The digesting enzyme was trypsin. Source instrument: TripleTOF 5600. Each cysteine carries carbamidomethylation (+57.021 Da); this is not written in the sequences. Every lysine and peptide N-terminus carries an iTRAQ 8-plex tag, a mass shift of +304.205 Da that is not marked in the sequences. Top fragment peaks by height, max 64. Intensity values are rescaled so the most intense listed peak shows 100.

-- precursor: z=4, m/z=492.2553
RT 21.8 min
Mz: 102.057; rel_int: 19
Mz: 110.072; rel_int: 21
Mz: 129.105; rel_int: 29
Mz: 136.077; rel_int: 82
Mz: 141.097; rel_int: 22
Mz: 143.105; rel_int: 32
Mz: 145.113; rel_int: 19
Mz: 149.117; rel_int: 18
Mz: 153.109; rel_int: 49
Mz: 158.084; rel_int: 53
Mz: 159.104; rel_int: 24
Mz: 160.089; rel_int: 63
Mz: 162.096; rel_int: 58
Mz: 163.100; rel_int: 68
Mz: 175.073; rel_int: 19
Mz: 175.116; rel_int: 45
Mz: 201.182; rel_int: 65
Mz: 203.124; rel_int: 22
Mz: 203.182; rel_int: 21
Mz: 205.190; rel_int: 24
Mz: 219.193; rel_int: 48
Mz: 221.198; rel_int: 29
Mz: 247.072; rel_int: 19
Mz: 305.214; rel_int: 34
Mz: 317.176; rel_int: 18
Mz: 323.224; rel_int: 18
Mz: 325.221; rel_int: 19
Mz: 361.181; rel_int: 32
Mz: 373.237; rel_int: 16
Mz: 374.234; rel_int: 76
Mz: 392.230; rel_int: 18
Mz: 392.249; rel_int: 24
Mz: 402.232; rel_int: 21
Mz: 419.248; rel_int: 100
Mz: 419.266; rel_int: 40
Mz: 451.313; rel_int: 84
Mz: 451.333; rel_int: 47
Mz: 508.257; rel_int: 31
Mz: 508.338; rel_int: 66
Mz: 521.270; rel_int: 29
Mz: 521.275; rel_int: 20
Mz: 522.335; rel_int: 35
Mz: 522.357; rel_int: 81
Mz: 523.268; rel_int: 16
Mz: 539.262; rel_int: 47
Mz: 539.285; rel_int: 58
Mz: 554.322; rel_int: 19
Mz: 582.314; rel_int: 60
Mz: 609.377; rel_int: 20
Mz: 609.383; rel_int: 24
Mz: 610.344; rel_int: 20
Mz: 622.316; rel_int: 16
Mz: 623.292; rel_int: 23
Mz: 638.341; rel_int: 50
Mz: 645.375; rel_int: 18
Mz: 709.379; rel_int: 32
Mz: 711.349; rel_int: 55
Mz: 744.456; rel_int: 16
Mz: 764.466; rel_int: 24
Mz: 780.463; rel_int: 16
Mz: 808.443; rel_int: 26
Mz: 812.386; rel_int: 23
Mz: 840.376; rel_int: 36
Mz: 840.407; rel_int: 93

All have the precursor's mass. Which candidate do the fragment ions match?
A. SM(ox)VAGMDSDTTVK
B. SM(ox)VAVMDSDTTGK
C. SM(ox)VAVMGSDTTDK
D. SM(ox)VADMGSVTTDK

B, peptide SM(ox)VAVMDSDTTGK.

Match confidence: near certain
Peak assignments: 451.313 = y1, 508.338 = y2, 539.285 = b2, 638.341 = b3, 709.379 = b4, 521.270 = b2-H2O, 808.443 = b5, 392.249 = b1, 609.383 = y3, 610.344 = a3